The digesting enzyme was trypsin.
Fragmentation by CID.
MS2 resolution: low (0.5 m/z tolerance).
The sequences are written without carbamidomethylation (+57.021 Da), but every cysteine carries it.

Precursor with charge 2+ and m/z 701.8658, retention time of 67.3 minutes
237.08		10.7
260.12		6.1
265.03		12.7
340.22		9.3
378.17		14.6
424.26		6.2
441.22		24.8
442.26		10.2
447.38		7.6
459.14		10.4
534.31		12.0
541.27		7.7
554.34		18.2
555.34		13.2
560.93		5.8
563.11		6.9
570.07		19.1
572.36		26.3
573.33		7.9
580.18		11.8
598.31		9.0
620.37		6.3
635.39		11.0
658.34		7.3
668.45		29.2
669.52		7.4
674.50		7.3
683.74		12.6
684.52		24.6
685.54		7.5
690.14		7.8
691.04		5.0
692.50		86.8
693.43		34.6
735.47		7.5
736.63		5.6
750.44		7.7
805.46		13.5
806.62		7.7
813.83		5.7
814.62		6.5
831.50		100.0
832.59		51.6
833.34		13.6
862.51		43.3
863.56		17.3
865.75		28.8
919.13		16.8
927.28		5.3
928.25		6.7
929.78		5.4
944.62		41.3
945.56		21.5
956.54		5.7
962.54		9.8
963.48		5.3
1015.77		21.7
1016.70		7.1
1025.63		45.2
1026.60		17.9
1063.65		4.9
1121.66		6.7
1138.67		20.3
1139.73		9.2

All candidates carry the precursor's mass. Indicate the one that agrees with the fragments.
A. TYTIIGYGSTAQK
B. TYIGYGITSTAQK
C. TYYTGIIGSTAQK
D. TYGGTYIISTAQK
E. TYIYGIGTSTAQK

E, i.e. TYIYGIGTSTAQK. Ion matches (b and y): 7 for A, 11 for B, 6 for C, 7 for D and 14 for E.

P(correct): 99%
Ions assigned: a2 (237.08), b2 (265.03), b3 (378.17), y4 (447.38), y5 (534.31), b4 (541.27), y11++ (570.07), b5-H2O (580.18), b5 (598.31), y6 (635.39), y7-H2O (674.50), y7 (692.50), b7-H2O (750.44), y8 (805.46), y8 M+1 (806.62), y9 (862.51), y9 M+1 (863.56), b9 (956.54), y10 (1025.63), y10 M+1 (1026.60), y11-NH3 (1121.66), y11 (1138.67), y11 M+1 (1139.73)